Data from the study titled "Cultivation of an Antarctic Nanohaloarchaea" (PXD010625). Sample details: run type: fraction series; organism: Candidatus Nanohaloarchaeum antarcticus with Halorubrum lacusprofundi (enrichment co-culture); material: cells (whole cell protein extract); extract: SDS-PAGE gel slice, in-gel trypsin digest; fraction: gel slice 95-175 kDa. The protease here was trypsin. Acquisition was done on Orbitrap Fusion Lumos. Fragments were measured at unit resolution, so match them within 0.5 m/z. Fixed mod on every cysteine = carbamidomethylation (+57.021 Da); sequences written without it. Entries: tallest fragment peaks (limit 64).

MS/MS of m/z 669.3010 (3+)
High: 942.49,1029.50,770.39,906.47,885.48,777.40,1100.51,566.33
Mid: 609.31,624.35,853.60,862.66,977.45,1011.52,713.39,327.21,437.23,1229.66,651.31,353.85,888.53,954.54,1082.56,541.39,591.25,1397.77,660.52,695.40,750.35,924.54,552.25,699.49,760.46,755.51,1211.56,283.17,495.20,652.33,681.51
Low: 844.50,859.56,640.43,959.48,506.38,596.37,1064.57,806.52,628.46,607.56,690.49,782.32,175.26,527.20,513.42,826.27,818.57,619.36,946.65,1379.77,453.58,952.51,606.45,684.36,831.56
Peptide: GPQPGGDPAEASGDGFEYVR (prob. 0.99)
Chemical formula: C86H124N24O32
Error: -0.1 ppm
Share of listed intensity explained: 72%
Bond coverage: 12 of 19
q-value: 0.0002
Stretches of unproven order: G1-Q3, P4-D7, E17-V19
Annotated peaks:
y(1) 175.26
b(3) 283.17
b(8)++ 353.85
b(5) or y(3) 437.23
b(13)-H2O++ 552.25
y(4) 566.33
b(7)-H2O 591.25
y(11)-H2O++ 606.45
b(7) 609.31
y(13)-H2O++ 690.49
y(5)-H2O 695.40
y(13)++ 699.49
y(5) 713.39
b(9)-NH3 760.46
y(6) 770.39
b(9) 777.40
y(17)-H2O++ 853.60
y(17)++ 862.66
y(7) 885.48
b(10) 906.47
y(8) 942.49
b(11)-H2O 959.48
b(11) 977.45
y(9)-H2O 1011.52
y(9) 1029.50
b(12) 1064.57
y(10)-H2O 1082.56
y(10) 1100.51
y(11)-H2O 1211.56
y(11) 1229.66
y(13) 1397.77